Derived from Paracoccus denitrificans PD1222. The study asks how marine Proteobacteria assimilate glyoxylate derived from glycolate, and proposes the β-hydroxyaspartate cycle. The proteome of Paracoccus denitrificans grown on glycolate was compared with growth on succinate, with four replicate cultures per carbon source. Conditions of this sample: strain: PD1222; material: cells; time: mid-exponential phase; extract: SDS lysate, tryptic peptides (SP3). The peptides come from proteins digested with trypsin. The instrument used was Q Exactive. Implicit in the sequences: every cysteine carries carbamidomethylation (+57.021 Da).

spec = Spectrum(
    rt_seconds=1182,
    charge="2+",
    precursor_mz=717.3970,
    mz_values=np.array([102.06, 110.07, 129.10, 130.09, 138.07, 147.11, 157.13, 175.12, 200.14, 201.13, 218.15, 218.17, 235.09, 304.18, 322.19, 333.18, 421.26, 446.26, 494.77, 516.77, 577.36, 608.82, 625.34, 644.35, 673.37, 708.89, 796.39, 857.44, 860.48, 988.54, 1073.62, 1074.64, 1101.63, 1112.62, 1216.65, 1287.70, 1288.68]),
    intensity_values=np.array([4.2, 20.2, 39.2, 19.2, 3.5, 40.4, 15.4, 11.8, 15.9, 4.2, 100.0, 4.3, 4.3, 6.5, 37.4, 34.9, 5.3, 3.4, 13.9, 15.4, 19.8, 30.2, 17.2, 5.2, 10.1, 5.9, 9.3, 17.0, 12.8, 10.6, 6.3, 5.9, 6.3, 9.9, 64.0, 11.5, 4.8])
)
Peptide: ALHVRPGEQIDAK, probability 99%
Mods: none
Molecular formula: C62H104N20O19
Monoisotopic mass: 1432.7787 Da
Error: +0.5 ppm
Share of listed intensity explained: 91%
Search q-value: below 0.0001
Taxon: Paracoccus denitrificans
Precursor neutral mass: 1432.779 Da
Ion assignments:
- 218.15: y2
- 1216.65: b11
- 147.11: y1
- 129.10: y1-H2O
- 322.19: b3
- 333.18: y3
- 608.82: b11++
- 110.07: imm H
- 577.36: b5
- 130.09: y1-NH3
- 625.34: y11++
- 857.44: y8
- 200.14: y2-H2O
- 157.13: a2
- 494.77: b9++
- 860.48: b8
- 1287.70: b12
- 988.54: b9
- 673.37: y12-NH3++
- 1112.62: y10
- 304.18: b3-H2O
- 1101.63: b10
- 1073.62: a10
- 708.89: precursor-NH3++
- 421.26: b4
- 644.35: b12++
- 102.06: imm E
- 201.13: y2-NH3
- 446.26: y4